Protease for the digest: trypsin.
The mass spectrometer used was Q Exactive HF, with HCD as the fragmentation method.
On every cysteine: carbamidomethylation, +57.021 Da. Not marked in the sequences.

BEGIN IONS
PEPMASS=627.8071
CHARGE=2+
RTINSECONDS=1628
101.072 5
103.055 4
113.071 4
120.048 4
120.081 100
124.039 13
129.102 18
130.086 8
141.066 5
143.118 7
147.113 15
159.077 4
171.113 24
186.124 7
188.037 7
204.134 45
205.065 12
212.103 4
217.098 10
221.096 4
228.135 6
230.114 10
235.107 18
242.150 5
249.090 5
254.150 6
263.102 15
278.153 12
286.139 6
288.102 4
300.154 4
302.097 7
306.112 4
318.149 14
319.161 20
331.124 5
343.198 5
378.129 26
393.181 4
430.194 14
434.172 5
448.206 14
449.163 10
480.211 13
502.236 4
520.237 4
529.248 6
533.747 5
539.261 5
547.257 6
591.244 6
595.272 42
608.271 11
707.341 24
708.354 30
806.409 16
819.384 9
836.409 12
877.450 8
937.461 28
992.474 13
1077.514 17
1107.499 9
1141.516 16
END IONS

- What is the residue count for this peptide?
  Residue count: 11.

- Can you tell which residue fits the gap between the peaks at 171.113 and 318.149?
  The gap amounts to 147.036; the matching residue is methionine (M) with oxidation at residue mass 147.035.

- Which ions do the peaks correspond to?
  y1 = 147.113, y2 = 204.134, y3 = 319.161, y4 = 448.206, y5 = 595.272, y6 = 708.354, y7 = 836.409, y8 = 937.461, y10 = 1141.516, b2 = 171.113, b3 = 318.149, b5 = 547.257, y1-H2O = 129.102, y1-NH3 = 130.086, y2-H2O = 186.124, y4-H2O = 430.194, y7-NH3 = 819.384, y9-H2O²⁺ = 533.747, y10-CH4SO = 1077.514, b3-CH4SO = 254.150, b5-H2O = 529.248, a2 = 143.118, int GM[Oxidation] = 205.065, int TQ-H2O = 212.103, int M[Oxidation]T-CO = 221.096, int TQ = 230.114, int QI = 242.150, int M[Oxidation]T = 249.090, int GM[Oxidation]T-H2O = 288.102, int EDG = 302.097, int GM[Oxidation]T = 306.112, int TQI = 343.198, int GM[Oxidation]TQ = 434.172, int FEDG = 449.163, immonium Q = 101.072, immonium F = 120.081

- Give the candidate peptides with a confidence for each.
  IGM[Oxidation]TQIFEDGK, probability 0.99

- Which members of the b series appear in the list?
  b2, b3 and b5.

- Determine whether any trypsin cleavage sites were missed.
  The peptide contains none.

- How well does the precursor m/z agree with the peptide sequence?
  The error is +2.8 ppm relative to the theoretical m/z of 627.8054.

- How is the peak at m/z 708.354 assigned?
  You are looking at y6 at m/z 708.354, which corresponds to the last 6 residues (IFEDGK), charge 1+.